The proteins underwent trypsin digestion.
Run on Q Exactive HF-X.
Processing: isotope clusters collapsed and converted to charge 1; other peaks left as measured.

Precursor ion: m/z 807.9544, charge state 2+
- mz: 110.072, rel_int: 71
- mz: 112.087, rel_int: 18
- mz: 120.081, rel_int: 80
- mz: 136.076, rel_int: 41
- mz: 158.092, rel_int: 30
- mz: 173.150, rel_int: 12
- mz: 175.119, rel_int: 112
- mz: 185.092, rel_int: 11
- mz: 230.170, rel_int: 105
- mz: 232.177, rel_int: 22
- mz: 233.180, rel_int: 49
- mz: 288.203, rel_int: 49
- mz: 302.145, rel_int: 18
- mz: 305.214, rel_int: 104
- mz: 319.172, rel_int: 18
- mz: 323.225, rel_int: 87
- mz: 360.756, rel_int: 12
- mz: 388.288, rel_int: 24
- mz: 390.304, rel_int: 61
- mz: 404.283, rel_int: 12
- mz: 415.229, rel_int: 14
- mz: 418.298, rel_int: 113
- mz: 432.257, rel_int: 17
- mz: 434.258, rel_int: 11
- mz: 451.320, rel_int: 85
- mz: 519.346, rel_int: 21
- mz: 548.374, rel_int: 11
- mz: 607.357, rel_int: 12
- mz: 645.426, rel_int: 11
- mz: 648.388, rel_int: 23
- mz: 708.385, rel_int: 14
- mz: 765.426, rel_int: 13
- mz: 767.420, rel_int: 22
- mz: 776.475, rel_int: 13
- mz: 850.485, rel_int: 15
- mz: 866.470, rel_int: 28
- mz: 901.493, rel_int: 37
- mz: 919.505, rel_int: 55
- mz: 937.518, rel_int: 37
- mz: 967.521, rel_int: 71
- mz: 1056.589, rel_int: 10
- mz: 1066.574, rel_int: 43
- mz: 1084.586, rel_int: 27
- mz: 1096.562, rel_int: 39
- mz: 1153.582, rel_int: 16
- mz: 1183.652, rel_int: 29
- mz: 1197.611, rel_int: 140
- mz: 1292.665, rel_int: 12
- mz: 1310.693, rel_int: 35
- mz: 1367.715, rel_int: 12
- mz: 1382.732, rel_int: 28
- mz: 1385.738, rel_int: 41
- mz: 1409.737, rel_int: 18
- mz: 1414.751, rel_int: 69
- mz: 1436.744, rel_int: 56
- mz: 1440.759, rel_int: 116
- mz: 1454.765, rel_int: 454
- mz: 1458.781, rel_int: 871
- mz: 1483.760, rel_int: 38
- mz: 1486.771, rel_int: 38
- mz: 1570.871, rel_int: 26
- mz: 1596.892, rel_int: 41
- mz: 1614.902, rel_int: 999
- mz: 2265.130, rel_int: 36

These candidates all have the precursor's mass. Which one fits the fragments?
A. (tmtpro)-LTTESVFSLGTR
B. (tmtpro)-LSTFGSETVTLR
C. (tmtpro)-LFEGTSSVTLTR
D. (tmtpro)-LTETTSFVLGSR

Choose D, (tmtpro)-LTETTSFVLGSR.

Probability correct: 0.99
Fragment matches:
112.087 imm. R-NH3
120.081 imm. F
158.092 y1-NH3
175.119 y1
302.145 y3-NH3
305.214 tag ion
319.172 y3
390.304 a1
415.229 y4-NH3
418.298 b1
432.257 y4
519.346 b2
648.388 b3
765.426 y7
850.485 b5
866.470 y8
919.505 b6-H2O
937.518 b6
967.521 y9
1056.589 a7
1066.574 b7-H2O
1084.586 b7
1096.562 y10
1183.652 b8
1197.611 y11
1614.902 prec